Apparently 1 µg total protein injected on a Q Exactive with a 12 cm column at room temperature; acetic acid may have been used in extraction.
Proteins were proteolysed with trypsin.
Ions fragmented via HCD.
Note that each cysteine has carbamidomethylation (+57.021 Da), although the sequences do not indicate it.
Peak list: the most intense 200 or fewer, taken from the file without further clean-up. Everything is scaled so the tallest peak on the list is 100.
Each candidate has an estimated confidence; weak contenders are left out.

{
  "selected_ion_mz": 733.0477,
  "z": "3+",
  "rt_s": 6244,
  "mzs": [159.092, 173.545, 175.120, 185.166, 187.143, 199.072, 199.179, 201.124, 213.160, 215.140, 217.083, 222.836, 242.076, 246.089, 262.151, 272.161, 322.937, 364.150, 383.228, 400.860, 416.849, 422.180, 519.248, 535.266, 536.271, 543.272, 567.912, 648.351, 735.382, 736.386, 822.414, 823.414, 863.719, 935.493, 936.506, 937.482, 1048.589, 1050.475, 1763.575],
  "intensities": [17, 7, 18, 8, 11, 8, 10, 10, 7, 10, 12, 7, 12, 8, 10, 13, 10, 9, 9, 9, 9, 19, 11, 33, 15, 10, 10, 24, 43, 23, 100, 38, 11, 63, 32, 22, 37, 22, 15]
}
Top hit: GSDTFDTLAAAVILSSLICSR, probability 99%
Modified residues: only the fixed ones
Chemical formula: C94H157N25O33S
Calculated mass: 2196.1096 Da
Share of listed intensity explained: 72%
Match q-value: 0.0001
Fragment assignments:
y1	175.120
internal-VI-CO	185.166
internal-TL-CO	187.143
internal-DT-H2O	199.072
internal-LS	201.124
internal-VI	213.160
internal-TL	215.140
internal-DT	217.083
b3-H2O	242.076
y2	262.151
internal-DTF	364.150
y3	422.180
y4	535.266
y4 iso1	536.271
y5	648.351
y6	735.382
y6 iso1	736.386
y7	822.414
y7 iso1	823.414
y8	935.493
y9	1048.589
b11	1050.475